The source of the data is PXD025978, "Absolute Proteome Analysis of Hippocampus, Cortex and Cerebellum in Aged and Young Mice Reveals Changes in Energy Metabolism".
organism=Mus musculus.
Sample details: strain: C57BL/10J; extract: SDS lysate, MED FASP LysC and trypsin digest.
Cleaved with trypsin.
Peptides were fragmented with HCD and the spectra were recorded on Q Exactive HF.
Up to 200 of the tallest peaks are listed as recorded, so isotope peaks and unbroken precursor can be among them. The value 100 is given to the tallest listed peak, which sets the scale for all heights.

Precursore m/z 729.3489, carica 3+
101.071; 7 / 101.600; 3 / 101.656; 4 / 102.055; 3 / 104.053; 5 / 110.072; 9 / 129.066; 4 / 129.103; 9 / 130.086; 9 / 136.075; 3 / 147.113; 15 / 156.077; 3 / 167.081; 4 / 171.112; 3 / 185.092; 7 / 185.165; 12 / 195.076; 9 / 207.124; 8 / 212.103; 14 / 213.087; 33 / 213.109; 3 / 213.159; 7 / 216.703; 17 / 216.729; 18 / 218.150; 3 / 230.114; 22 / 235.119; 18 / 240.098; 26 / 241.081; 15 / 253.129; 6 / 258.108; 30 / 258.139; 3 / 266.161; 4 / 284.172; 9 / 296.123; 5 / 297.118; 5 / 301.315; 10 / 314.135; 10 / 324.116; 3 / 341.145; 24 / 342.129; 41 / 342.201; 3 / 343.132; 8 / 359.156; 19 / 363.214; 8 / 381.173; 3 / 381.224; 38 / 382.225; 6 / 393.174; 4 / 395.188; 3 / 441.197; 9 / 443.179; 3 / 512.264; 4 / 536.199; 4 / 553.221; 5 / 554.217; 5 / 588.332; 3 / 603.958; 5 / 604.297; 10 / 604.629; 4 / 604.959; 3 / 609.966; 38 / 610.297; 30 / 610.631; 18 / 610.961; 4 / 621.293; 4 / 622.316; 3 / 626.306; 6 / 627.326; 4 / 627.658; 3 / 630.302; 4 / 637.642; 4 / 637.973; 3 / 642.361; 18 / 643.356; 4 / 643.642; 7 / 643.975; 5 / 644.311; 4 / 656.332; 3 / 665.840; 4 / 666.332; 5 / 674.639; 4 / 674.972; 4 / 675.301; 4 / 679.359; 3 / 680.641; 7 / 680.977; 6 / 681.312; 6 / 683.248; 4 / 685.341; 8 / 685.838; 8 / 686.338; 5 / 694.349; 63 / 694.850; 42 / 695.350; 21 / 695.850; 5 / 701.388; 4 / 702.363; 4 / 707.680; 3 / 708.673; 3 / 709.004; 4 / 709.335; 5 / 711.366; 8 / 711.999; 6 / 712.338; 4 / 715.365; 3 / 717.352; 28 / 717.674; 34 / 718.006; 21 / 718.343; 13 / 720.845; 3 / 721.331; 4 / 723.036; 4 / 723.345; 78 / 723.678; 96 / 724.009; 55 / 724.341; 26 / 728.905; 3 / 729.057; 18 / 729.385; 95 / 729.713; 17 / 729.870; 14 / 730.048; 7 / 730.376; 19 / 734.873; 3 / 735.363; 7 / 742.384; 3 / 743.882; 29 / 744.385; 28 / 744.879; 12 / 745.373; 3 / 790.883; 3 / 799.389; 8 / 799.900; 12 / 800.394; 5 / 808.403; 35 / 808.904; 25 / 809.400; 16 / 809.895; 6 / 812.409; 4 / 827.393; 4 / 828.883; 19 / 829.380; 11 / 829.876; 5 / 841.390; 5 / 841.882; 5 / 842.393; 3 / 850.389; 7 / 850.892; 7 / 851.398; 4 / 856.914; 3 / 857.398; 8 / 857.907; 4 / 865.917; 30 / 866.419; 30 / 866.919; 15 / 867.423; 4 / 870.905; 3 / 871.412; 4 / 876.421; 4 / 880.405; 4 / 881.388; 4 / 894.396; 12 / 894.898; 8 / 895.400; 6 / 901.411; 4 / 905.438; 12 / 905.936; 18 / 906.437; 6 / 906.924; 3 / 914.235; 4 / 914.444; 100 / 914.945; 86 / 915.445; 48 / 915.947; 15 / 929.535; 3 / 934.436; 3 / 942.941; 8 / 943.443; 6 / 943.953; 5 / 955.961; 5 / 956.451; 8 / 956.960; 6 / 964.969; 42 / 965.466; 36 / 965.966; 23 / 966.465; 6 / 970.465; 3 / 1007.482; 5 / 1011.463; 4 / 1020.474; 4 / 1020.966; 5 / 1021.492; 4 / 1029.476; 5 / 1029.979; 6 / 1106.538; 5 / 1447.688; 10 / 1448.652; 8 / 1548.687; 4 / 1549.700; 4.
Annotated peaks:
y16++	914.444
precursor-H2O+++ isotope	723.678
y16++ isotope	914.945
precursor-H2O+++	723.345
y12++	694.349
precursor-H2O+++ 2nd isotope	724.009
y16++ 2nd isotope	915.445
y17++	964.969
y12++ isotope	694.850
b3-NH3+	342.129
y16+++	609.966
y3+	381.224
y17++ isotope	965.466
y14++	808.403
internal PD	213.087
y16+++ isotope	610.297
y15++	865.917
b2+	258.108
y15++ isotope	866.419
y13++	743.882
y13++ isotope	744.385
b2-H2O+	240.098
precursor-H2O+++ 3rd isotope	724.341
y14++ isotope	808.904
b3-H2O+	341.145
y17++ 2nd isotope	965.966
a2+	230.114
y12++ 2nd isotope	695.350
b15-H2O++	828.883
b3+	359.156
internal PH	235.119
y16+++ 2nd isotope	610.631
y16-NH3++	905.936
y14++ 2nd isotope	809.400
b2-NH3+	241.081
y16++ 3rd isotope	915.947
y1+	147.113
y15++ 2nd isotope	866.919
y16-H2O++	905.438
b16-H2O++	894.396
b15-H2O++ isotope	829.380
internal TPD	314.135
y2+	284.172
internal PDEV	441.197
y1-NH3+	130.086
y1-H2O+	129.103
imm. H	110.072
internal PH-CO	207.124
y15-NH3++	857.398
y12-NH3++	685.838
b16-H2O++ isotope	894.898
y12-H2O++	685.341
y3-H2O+	363.214
b3-NH3+ isotope	343.132
y17-NH3++	956.451
internal PD-CO	185.092
y13-NH3++	735.363
a1+	101.071
y17++ 3rd isotope	966.465
y3+ isotope	382.225
y17-NH3++ isotope	956.960
y14++ 3rd isotope	809.895
y5+	626.306
y16-NH3++ isotope	906.437
b16-H2O++ 2nd isotope	895.400
y12++ 3rd isotope	695.850
internal TPD-H2O	296.123
y12-NH3++ isotope	686.338
b15-H2O++ 2nd isotope	829.876
y17-H2O++	955.961
b5-H2O+	553.221
imm. M	104.053
y2-H2O+	266.161
b18++	1020.474
b6-NH3+	683.248
y4+	512.264
y11++	665.840
y16+++ 3rd isotope	610.961
y15++ 3rd isotope	867.423
y7+	812.409
b18-H2O++	1011.463
y15-H2O++	856.914
y10++	622.316
y13-H2O++	734.873
imm. E	102.055
internal ETPD	443.179
Peptide matches:
1. QETPDEVGSQRFSVNMPHK (99%)
Elemental formula: C92H144N28O32S; Theoretical neutral mass: 2185.0222 Da; Precursor mass error: +1.2 ppm; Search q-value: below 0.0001; Organism: Mus musculus; Observed mass: 2185.025 Da